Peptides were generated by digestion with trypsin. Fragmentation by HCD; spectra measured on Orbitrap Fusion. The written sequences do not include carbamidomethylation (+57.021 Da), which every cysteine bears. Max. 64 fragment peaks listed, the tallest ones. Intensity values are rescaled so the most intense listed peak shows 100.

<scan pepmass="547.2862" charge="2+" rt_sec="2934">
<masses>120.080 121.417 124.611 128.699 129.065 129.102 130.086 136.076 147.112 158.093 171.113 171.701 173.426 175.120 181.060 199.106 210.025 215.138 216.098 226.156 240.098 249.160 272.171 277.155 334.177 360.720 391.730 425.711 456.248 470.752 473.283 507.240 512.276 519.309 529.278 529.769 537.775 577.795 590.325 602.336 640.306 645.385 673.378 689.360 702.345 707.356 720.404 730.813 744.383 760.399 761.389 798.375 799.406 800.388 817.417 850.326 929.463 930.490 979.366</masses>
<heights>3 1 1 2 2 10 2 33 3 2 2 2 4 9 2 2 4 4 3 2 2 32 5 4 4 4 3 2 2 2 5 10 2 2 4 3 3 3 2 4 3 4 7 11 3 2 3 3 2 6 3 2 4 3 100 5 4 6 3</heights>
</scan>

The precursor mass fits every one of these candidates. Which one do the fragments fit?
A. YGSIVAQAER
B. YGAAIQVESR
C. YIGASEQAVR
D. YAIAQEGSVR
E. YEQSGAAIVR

Chosen: C (YIGASEQAVR). Series b and y, matched ions: 2 for A, 2 for B, 9 for C, 2 for D and 2 for E.

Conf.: 99%
Ion assignments:
int GA: 129.07
imm. Y: 136.08
y1-NH3: 158.09
int IG: 171.11
y1: 175.12
int GAS: 216.10
a2: 249.16
b2: 277.16
b3: 334.18
y4: 473.28
y5: 602.34
y6: 689.36
y7: 760.40
y8-H2O: 799.41
y8-NH3: 800.39
y8: 817.42
y9: 930.49